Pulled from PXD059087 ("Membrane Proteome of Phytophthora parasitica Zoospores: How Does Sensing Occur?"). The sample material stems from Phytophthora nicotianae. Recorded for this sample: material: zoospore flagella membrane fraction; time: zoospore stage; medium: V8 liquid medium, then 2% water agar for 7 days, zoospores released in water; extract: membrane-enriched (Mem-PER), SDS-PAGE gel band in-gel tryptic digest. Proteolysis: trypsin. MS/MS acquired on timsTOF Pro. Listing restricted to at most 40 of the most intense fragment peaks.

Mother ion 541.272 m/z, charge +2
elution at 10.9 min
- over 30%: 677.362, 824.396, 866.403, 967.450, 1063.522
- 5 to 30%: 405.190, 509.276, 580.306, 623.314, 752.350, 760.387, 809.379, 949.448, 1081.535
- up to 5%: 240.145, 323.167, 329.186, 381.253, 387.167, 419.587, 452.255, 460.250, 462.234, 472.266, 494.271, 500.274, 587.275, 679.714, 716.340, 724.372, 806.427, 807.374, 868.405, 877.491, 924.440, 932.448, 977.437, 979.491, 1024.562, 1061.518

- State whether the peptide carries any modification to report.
  Affirmative: oxidation on M4.

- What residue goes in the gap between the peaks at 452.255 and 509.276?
  The step is 57.021; glycine (G) has residue mass 57.021 and matches it.

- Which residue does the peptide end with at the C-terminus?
  Lysine, symbol K.

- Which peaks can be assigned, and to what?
  y7 (677.362), y8 (824.396), parent (1081.535), b8-CH4SO (623.314), y5 (509.276), y6 (580.306), b4-H2O (387.167), y4 (452.255), y8-NH3 (807.374), y9²⁺ (462.234)

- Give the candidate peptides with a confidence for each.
  GTVM[+15.9949]PAGGTFK
Assignment confidence: near certain, 99%

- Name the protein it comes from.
  C2 domain-containing protein (L917_01601, W2LYU8), residues 39 to 49 (shared; other genes: 2).

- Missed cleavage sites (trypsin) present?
  Missed sites: 0.

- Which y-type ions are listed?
  y4, y5, y6, y7, y8 and y9.